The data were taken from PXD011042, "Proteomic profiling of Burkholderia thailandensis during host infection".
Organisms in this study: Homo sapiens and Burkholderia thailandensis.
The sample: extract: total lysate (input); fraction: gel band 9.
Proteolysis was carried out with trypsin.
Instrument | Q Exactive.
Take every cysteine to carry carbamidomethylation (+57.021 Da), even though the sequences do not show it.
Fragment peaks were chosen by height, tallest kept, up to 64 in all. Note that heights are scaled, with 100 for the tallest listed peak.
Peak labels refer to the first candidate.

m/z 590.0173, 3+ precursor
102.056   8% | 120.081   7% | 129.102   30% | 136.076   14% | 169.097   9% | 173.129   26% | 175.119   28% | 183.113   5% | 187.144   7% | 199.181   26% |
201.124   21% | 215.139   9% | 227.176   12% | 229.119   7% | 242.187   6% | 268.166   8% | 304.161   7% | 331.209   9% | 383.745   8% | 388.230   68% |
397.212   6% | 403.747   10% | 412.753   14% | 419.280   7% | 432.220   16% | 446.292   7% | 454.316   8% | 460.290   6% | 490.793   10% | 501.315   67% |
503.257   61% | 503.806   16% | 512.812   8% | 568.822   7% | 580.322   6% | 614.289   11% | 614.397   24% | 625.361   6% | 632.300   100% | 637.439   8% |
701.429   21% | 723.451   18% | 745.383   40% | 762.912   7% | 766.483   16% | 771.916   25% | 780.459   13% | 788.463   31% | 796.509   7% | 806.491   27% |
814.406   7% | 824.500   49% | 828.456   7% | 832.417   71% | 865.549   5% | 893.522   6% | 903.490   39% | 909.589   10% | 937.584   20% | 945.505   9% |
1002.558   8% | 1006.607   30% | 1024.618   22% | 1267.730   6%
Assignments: 175.119 is y1, 331.209 is y3, 388.230 is y4, 501.315 is y5, 614.397 is y6, 701.429 is y7, 788.463 is y8, 903.490 is y9, 1002.558 is y10, 242.187 is b2, 637.439 is b6, 766.483 is b7, 383.745 is b7++, 865.549 is b8, 490.793 is b9++, 1267.730 is b12, 568.822 is b11-H2O++, 625.361 is b12-H2O++, 268.166 is internal PAV, 102.056 is imm(E)
Peptide: KLKPAVEVDSSLIGGVR - very high
PTMs: none | Molecular formula: C78H138N22O24 | Monoisotopic mass: 1767.0254 Da | Backbone bonds with an ion: 11 of 16 | From protein: ATP synthase subunit delta (atpH, Q2STE6) | Protein positions: 138-154 | Observed mass: 1767.030 Da | Residues whose order the peaks leave open: K1-L2, K3-V6, G15-V16